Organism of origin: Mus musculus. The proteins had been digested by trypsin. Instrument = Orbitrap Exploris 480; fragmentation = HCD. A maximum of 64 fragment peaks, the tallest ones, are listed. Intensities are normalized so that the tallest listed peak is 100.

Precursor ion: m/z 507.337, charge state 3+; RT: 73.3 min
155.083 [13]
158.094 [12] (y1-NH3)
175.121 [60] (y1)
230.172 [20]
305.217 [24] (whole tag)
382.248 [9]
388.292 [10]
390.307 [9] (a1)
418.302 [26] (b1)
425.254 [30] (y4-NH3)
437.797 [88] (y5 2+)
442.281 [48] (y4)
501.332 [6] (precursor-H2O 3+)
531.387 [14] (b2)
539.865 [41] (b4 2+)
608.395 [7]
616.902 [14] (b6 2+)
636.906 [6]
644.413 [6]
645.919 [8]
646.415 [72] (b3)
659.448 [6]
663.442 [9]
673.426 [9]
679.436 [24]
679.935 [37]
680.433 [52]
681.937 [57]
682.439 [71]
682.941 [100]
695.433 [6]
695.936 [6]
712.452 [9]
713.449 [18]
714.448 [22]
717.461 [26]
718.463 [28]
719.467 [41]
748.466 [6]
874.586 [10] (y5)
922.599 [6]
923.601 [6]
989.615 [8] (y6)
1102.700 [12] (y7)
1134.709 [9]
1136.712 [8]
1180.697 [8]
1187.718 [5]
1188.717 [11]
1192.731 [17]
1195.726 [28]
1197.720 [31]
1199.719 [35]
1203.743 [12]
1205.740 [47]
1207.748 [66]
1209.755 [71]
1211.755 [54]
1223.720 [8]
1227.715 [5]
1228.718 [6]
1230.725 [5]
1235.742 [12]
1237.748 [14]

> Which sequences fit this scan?
[+304.2071]-LLDK[+304.2071]PGLR
Confidence in the match: 0.99